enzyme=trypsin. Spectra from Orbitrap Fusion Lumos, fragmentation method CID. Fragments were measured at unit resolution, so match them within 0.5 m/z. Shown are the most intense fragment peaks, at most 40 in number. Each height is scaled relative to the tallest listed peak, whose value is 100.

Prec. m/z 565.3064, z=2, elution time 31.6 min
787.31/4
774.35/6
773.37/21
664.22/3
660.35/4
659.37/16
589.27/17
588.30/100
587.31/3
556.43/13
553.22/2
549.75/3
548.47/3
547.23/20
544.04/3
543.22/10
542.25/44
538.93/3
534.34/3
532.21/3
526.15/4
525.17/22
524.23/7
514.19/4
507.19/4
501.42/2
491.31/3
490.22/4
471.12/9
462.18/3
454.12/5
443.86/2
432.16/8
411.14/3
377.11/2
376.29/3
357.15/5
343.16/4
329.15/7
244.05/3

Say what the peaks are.
376.29 -> y1+ +K(tmt), 491.31 -> y2+ +D, 588.30 -> y3+ +P, 659.37 -> y4+ +A, 773.37 -> y5+ +N, 244.05 -> b3+ +GAD, 357.15 -> b4+ +I, 471.12 -> b5+ +N, 542.25 -> b6+ +A, 454.12 -> b5-NH3+, 524.23 -> b6-H2O+, 525.17 -> b6-NH3+, 329.15 -> a4+, 514.19 -> a6+, 556.43 -> precursor-H2O++, 526.15 -> b6-NH3+ isotope, 543.22 -> b6+ isotope, 589.27 -> y3+ isotope, 660.35 -> y4+ isotope, 774.35 -> y5+ isotope

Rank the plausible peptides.
1. GADINAPDK(tmt) | 0.99

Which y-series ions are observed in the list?
y1, y2, y3, y4 and y5.

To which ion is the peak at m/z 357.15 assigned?
Ion b4+ is the peak at m/z 357.15: the first 4 residues (GADI), charge 1+.